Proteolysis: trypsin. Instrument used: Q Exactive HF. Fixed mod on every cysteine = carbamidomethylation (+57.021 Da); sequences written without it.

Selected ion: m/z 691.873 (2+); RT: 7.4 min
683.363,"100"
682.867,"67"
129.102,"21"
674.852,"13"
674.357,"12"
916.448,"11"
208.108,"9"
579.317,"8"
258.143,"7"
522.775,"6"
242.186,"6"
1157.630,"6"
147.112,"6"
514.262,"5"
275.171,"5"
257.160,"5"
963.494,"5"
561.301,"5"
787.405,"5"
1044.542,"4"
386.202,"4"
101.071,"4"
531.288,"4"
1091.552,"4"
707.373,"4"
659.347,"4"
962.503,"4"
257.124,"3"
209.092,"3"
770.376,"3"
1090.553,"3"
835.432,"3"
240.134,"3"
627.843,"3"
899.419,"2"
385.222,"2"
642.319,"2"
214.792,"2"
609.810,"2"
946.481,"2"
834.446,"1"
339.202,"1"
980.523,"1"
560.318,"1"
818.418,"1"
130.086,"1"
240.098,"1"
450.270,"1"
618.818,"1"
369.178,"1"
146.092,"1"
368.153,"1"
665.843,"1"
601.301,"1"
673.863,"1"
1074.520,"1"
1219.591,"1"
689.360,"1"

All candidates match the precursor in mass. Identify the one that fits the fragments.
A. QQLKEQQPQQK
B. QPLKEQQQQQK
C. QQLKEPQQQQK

Candidate B: QPLKEQQQQQK. Matching b and y ions: 6 for A, 14 for B and 8 for C.

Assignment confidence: confident, 99%
Fragment annotation: a1 101.07 | y1-H2O 129.10 | y1-NH3 130.09 | y1 147.11 | b2-H2O 208.11 | b2-NH3 209.09 | internal-LK 242.19 | internal-QQ 257.12 | y2-H2O 257.16 | y2-NH3 258.14 | y2 275.17 | b3 339.20 | y3-H2O 385.22 | y3-NH3 386.20 | b4-NH3 450.27 | y4-NH3 514.26 | y8²⁺ 522.78 | y4 531.29 | y9²⁺ 579.32 | b10-H2O²⁺ 609.81 | b10²⁺ 618.82 | y10²⁺ 627.84 | y5-NH3 642.32 | y5 659.35 | p-H2O²⁺ 682.87 | p-NH3²⁺ 683.36 | b6-NH3 707.37 | y6-NH3 770.38 | y6 787.41 | b7-H2O 834.45 | b7-NH3 835.43 | y7-NH3 899.42 | y7 916.45 | b8-H2O 962.50 | b8-NH3 963.49 | b8 980.52 | y8 1044.54 | b9-H2O 1090.55 | b9-NH3 1091.55 | y9 1157.63